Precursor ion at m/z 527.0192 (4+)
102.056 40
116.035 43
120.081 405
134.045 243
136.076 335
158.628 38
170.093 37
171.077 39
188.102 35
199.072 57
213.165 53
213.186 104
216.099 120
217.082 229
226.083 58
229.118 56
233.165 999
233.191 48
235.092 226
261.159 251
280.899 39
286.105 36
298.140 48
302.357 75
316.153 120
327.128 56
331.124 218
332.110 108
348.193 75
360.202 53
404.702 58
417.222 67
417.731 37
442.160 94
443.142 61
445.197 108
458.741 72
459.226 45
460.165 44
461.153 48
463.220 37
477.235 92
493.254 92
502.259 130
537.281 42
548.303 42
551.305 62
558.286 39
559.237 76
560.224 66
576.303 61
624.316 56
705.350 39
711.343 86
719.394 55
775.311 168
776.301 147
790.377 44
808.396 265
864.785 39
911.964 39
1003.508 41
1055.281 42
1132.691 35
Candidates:
1. HRGSLPANTSIYPSSYQAR (90%)
Precursor mass error: +1.3 ppm; Intensity explained: 20%; Bond coverage: 7 of 18; From protein: Mitochondrial 2-methylisocitrate lyase ICL2 (ICL2, Q12031); Position in protein: 74-92; Order not shown by the fragments: H1-L5, P6-A7, T9-Y12, Y16-R19
Annotation:
| m/z | ion |
|---|---|
| 537.281 | y4 |
| 624.316 | y5 |
| 711.343 | y6 |
| 808.396 | y7 |
| 404.702 | y7^2 |
| 551.305 | b5 |
| 719.394 | b7 |
| 360.202 | b7^2 |
| 417.222 | b8^2 |
| 458.741 | b9-18^2 |
| 1003.508 | b10-18 |
| 502.259 | b10-18^2 |
| 136.076 | imm Y |

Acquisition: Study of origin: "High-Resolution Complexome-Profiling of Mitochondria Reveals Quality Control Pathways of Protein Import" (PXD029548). Organism: Saccharomyces cerevisiae. Recorded for this sample: material: isolated mitochondria; extract: digitonin-solubilised protein complexes, blue native gel slice; fraction: gel slice 113. Digest: trypsin. These spectra were measured on Orbitrap Exploris 480.